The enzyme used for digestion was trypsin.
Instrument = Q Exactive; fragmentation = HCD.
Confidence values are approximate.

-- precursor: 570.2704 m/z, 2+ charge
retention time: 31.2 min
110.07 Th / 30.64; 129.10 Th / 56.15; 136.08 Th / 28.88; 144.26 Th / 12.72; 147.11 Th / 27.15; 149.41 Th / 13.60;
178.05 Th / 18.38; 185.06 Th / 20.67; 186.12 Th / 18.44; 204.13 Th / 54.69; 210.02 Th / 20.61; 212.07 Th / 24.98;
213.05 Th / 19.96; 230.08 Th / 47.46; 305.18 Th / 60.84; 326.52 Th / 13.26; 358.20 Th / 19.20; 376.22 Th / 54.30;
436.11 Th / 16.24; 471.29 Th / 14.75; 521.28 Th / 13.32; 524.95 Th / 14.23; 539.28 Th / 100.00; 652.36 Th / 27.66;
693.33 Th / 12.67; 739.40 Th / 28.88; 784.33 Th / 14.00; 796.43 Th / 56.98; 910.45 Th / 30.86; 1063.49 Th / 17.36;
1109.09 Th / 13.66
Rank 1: DNNGSIYATGK, very high, 99%
Chemical formula: C47H74N14O19
Theoretical neutral mass: 1138.5255 Da
Share of listed intensity explained: 74%
Backbone bonds with an ion: 9 of 10
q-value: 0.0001
Precursor neutral mass: 1138.526 Da
Order taken from the database: D1-N2
Fragment annotation:
y(1)	147.11
y(2)	204.13
y(3)	305.18
y(4)	376.22
y(5)	539.28
y(6)	652.36
y(7)	739.40
y(8)	796.43
y(9)	910.45
b(2)	230.08
y(1)-H2O	129.10
y(2)-H2O	186.12
y(4)-H2O	358.20
y(5)-H2O	521.28
b(2)-H2O	212.07
b(2)-NH3	213.05
immonium Y	136.08